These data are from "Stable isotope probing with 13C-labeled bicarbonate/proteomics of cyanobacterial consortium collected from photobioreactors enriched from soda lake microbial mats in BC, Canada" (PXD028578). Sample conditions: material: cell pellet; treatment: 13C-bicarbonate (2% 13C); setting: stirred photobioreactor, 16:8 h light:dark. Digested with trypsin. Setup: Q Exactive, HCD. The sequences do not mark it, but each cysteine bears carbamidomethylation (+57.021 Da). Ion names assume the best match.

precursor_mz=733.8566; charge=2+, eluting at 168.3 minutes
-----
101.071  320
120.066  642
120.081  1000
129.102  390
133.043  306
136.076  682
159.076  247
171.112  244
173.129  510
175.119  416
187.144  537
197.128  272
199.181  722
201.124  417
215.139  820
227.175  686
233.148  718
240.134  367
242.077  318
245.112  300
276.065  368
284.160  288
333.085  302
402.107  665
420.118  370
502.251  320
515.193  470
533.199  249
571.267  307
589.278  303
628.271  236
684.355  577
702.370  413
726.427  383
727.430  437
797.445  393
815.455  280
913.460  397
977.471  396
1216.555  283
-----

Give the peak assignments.
- 120.066: y1
- 133.043: immonium C(cam)
- 187.144: a2
- 197.128: b2-H2O
- 215.139: b2
- 233.148: y2
- 284.160: b3-H2O
- 333.085: int. CDG
- 420.118: int. CDGS
- 502.251: b5
- 571.267: b6-H2O
- 589.278: b6
- 684.355: b7-H2O
- 702.370: b7
- 797.445: b8-H2O
- 815.455: b8
- 1216.555: b12-H2O

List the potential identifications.
LTSAESLLCDGSIT
Confidence: 99%

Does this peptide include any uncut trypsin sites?
No missed sites.

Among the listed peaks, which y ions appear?
y1 and y2.